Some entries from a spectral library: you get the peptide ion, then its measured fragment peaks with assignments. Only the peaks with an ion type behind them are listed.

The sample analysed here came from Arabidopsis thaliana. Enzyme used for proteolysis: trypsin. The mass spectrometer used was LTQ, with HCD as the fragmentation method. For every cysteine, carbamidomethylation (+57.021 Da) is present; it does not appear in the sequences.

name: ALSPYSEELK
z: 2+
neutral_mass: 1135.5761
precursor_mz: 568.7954
mz: [102.05, 129.10, 130.09, 136.08, 147.11, 157.10, 157.13, 173.13, 185.09, 185.13, 201.12, 260.20, 272.16, 433.22, 467.73, 476.73, 605.31, 768.38, 865.43, 952.46]
intensity: [19, 78, 28, 100, 50, 22, 100, 24, 33, 81, 30, 19, 18, 59, 14, 22, 31, 27, 46, 43]
assignment: ["Imm-E", "y1-H2O", "y1-NH3", "Imm-Y", "y1", "internal SP-CO", "a2", "internal LS-CO", "internal SP", "b2", "internal LS", "y2", "b3", "y7++", "y8-H2O++", "y8++", "y5", "y6", "y7", "y8"]
How sure: 99%